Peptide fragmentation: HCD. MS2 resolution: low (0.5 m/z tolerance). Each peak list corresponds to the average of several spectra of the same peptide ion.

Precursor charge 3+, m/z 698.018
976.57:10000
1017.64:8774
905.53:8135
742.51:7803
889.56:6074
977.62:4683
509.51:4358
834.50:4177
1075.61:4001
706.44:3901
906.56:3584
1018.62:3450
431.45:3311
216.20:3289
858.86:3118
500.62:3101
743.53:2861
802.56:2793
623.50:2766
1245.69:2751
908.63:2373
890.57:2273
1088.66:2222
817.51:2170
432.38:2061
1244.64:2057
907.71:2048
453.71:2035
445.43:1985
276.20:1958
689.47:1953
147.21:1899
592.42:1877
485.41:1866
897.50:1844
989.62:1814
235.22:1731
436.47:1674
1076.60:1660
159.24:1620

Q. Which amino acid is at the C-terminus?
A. Residue: lysine (K).

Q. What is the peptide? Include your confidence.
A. SQLRQEFQVAAQNC(+57.02)WVK (0.99)

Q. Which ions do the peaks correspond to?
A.
147.21 → y1
159.24 → immonium W
216.20 → b2
432.38 → y3
436.47 → b7-H2O++
445.43 → b7++
485.41 → b4
509.51 → b8++
592.42 → y4
689.47 → y5-NH3
706.44 → y5
742.51 → b6
743.53 → b6 isotope
817.51 → y6-NH3
834.50 → y6
889.56 → b7
890.57 → b7 isotope
905.53 → y7
906.56 → y7 isotope
976.57 → y8
977.62 → y8 isotope
989.62 → a8
1017.64 → b8
1018.62 → b8 isotope
1075.61 → y9
1076.60 → y9 isotope

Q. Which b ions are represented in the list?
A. b2, b4, b6, b7 and b8.

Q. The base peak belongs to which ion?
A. The peak at m/z 976.57 belongs to y8, i.e. the last 8 residues (AAQNCWVK), charge 1+.

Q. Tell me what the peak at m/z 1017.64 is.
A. The ion at m/z 1017.64 is b8, corresponding to the first 8 residues (SQLRQEFQ), charge 1+.